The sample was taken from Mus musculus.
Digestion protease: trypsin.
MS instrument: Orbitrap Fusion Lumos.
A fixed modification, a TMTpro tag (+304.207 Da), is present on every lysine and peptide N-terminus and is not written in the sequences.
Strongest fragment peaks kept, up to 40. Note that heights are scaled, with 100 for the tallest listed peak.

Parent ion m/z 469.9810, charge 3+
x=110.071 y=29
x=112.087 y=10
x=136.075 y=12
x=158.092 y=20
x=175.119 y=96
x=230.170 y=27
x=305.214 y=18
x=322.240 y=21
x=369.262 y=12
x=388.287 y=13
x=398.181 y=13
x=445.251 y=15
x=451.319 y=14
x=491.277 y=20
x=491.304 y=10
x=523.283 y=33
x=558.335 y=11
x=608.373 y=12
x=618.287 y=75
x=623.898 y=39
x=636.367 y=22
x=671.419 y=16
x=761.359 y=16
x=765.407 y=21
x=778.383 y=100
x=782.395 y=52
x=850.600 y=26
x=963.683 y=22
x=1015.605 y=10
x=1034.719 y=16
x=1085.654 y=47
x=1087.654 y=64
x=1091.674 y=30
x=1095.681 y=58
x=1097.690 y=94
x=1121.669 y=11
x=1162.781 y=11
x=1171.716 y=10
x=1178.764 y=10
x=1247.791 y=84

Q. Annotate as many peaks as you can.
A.
mz,ion
175.119,y1
445.251,y4
558.335,y5
671.419,y6
369.262,b1(2+)
850.600,b2
963.683,b3
1034.719,b4
1162.781,b5
158.092,y1-17
112.087,imm. R-17
305.214,whole tag

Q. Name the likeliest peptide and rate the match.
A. KLIAQAR - 90%; or KLLQAAR - 5%

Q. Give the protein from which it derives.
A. Laminin subunit alpha-5 (Lama5, Q61001), residues 2723 to 2729 (other genes whose proteins hold it: 2).

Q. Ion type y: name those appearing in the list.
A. y1, y4, y5 and y6.